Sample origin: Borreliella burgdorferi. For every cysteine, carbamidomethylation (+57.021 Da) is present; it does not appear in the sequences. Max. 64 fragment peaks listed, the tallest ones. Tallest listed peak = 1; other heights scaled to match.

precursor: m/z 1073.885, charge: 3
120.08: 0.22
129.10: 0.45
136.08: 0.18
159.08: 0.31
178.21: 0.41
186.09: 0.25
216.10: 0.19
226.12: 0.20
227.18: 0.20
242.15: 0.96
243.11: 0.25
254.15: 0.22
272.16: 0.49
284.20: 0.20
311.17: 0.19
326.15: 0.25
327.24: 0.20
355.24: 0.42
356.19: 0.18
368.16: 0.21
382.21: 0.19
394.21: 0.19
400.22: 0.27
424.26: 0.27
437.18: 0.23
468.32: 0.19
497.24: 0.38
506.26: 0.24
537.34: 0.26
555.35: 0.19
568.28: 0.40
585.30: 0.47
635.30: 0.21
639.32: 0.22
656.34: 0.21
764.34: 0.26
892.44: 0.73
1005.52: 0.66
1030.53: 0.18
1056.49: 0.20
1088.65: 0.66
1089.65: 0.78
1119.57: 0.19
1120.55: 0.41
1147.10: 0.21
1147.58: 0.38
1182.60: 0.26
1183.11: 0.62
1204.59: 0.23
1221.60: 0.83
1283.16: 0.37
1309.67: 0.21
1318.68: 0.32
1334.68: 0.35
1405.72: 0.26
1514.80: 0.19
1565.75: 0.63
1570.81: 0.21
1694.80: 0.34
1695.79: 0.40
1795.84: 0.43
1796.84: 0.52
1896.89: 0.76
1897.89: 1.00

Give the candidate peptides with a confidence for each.
* SALQNAASIAGLLLTTECAITDIKEEKNTSG (firm)

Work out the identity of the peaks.
159.08,b2
186.09,internal-NA
216.10,internal-NT
227.18,internal-LL
242.15,internal-LQ
243.11,internal-QN
254.15,b3-H2O
272.16,b3
284.20,internal-GLL
355.24,internal-IAGL
356.19,internal-LQN
382.21,b4-H2O
400.22,b4
497.24,b5-NH3
506.26,y5
568.28,b6-NH3
585.30,b6
635.30,y6
639.32,b7-NH3
656.34,b7
764.34,y7
892.44,y8
1005.52,y9
1120.55,y10
1147.10,y21(2+)
1147.58,y21(2+) isotope
1182.60,y22(2+)
1183.11,y22(2+) isotope
1221.60,y11
1309.67,y25-NH3(2+)
1334.68,y12
1405.72,y13
1565.75,y14
1694.80,y15
1695.79,y15 isotope
1795.84,y16
1796.84,y16 isotope
1896.89,y17
1897.89,y17 isotope